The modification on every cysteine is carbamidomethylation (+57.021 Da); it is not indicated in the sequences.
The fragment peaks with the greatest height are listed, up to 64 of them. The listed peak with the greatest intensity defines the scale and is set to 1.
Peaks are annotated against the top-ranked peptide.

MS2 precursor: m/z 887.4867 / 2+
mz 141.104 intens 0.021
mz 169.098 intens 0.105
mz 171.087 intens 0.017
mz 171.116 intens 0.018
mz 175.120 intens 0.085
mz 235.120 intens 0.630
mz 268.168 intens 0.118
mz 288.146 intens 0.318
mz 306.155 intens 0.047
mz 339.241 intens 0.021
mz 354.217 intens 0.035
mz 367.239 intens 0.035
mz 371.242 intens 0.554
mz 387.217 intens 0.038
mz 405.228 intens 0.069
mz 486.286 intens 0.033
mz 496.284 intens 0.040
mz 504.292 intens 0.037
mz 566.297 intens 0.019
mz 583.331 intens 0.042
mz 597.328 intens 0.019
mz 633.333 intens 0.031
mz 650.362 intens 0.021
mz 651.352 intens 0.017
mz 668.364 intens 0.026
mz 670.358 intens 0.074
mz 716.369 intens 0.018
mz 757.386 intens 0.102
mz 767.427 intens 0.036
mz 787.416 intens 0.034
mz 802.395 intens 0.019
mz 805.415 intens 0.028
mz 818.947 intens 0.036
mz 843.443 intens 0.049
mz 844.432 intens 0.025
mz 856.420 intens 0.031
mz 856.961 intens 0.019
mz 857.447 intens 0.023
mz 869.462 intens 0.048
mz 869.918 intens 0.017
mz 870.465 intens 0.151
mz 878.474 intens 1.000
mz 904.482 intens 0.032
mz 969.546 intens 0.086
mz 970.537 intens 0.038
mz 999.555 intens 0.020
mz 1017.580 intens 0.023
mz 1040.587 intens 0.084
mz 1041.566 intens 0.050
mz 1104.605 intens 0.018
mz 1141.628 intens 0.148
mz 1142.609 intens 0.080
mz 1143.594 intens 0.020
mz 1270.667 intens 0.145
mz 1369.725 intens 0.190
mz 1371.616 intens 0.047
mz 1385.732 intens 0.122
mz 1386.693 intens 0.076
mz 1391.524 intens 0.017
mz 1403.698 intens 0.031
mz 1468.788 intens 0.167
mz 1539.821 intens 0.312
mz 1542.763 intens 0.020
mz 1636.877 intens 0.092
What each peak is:
  175.120 y1 +R
  371.242 y3 +PV
  583.331 y5 +PD
  670.358 y6 +S
  757.386 y7 +S
  870.465 y8 +I
  969.546 y9 +V
  1040.587 y10 +A
  1141.628 y11 +T
  1270.667 y12 +E
  1369.725 y13 +V
  1468.788 y14 +V
  1539.821 y15 +A
  1636.877 y16 +P
  818.947 y16(2+)
  235.120 b2 +HP
  306.155 b3 +A
  405.228 b4 +V
  504.292 b5 +V
  633.333 b6 +E
  805.415 b8 +TA
  904.482 b9 +V
  1017.580 b10 +I
  1104.605 b11 +S
  1403.698 b14 +SPD
  354.217 y3-NH3
  566.297 y5-NH3
  288.146 b3-H2O
  387.217 b4-H2O
  486.286 b5-H2O
  716.369 b7-H2O
  787.416 b8-H2O
  999.555 b10-H2O
  1385.732 b14-H2O
  878.474 p-H2O(2+)
  141.104 internal-PA-CO
  169.098 internal-PA
  597.328 internal-PAVVET
Call: HPAVVETAVISSPDPVR
Confidence: firm, 99%
Close rivals: -
Molecular formula: C78H128N22O25 | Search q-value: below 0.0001 | Measured neutral mass: 1772.959 Da

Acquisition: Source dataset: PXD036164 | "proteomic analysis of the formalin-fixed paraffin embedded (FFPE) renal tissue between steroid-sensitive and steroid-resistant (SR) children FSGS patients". Origin (species): Homo sapiens. Sample details: material: kidney biopsy, formalin-fixed paraffin-embedded; clinical group: focal segmental glomerulosclerosis (children). Digestion: trypsin. Instrument: Q Exactive HF; fragmentation: HCD.